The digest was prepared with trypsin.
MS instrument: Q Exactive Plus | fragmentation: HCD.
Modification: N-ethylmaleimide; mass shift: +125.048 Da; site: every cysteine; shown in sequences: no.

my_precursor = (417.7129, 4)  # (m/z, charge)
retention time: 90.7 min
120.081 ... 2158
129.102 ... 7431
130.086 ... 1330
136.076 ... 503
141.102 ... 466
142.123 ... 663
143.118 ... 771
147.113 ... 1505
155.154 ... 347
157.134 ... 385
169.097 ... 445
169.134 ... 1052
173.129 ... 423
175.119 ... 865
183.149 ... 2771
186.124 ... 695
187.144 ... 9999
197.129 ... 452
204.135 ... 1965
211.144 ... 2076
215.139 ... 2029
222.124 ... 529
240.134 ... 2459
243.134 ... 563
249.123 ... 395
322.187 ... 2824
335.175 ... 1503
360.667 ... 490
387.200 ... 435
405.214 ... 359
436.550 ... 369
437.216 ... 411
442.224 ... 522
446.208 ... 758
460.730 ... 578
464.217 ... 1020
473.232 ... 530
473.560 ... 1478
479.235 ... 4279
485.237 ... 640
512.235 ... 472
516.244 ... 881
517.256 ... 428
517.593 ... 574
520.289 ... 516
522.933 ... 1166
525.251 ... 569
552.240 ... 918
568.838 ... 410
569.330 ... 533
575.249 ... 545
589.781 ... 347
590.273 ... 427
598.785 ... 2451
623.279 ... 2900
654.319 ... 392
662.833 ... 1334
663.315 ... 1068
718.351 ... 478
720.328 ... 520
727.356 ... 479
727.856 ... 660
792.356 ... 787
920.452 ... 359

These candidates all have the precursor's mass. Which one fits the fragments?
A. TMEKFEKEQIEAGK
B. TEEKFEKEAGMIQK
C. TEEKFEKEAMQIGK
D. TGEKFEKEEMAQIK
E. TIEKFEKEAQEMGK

Select E (TIEKFEKEAQEMGK).

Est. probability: 99%
Peak identities: {"120.081": "imm(F)", "129.102": "y1-H2O", "130.086": "y1-NH3", "147.113": "y1", "186.124": "y2-H2O", "187.144": "a2", "197.129": "b2-H2O", "204.135": "y2", "215.139": "b2", "243.134": "int IE", "335.175": "y3", "387.200": "int EKF-H2O", "405.214": "int EKF", "442.224": "y11+++", "446.208": "y4-H2O", "460.730": "y8++", "464.217": "y4", "485.237": "y12+++", "516.244": "y9-H2O++", "522.933": "y13+++", "525.251": "y9++", "575.249": "y5-NH3", "589.781": "y10-H2O++", "590.273": "y10-NH3++", "598.785": "y10++", "654.319": "y11-NH3++", "662.833": "y11++", "663.315": "y6", "718.351": "y12-H2O++", "727.356": "y12++", "727.856": "y12++ M+1", "792.356": "y7", "920.452": "y8"}